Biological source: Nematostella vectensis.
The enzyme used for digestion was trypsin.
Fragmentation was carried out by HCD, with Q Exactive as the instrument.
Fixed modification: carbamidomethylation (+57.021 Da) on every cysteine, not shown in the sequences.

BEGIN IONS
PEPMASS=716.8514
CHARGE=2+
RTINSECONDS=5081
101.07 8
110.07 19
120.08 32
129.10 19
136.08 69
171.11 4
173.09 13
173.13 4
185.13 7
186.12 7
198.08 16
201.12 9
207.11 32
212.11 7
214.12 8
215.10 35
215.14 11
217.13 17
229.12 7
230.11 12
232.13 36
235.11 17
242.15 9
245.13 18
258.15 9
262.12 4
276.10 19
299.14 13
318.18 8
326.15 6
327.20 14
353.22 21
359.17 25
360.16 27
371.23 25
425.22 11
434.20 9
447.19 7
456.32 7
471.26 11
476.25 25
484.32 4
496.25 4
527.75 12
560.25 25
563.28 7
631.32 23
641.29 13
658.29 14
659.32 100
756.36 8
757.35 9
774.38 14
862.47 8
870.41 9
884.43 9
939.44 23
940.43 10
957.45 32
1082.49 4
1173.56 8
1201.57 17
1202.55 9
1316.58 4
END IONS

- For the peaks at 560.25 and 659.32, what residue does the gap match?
  Gap: 99.07 | Match: valine (V) | Residue mass: 99.07

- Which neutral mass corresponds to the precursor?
  1431.688 Da, calculated as (m/z − 1.00728) × 2.

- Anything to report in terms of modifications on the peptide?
  No, nothing to report.

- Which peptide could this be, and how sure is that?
  1) YASTHVPNSPFNV (99%)

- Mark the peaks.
  232.13 (y2) | 476.25 (y4) | 563.28 (y5) | 774.38 (y7) | 235.11 (b2) | 560.25 (b5) | 659.32 (b6) | 756.36 (b7) | 870.41 (b8) | 957.45 (b9) | 527.75 (b10^2) | 1201.57 (b11) | 214.12 (y2-H2O) | 215.10 (y2-NH3) | 757.35 (y7-NH3) | 641.29 (b6-H2O) | 939.44 (b9-H2O) | 940.43 (b9-NH3) | 207.11 (a2) | 631.32 (a6) | 212.11 (internal PN) | 217.13 (internal PF-CO) | 245.13 (internal PF) | 262.12 (internal FN) | 299.14 (internal PNS) | 326.15 (internal STH) | 359.17 (internal PFN) | 425.22 (internal STHV) | 110.07 (H immonium) | 120.08 (F immonium) | 136.08 (Y immonium)

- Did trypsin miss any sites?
  No missed sites.

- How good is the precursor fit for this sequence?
  The m/z calculates to 716.8464, so the error is +7.0 ppm.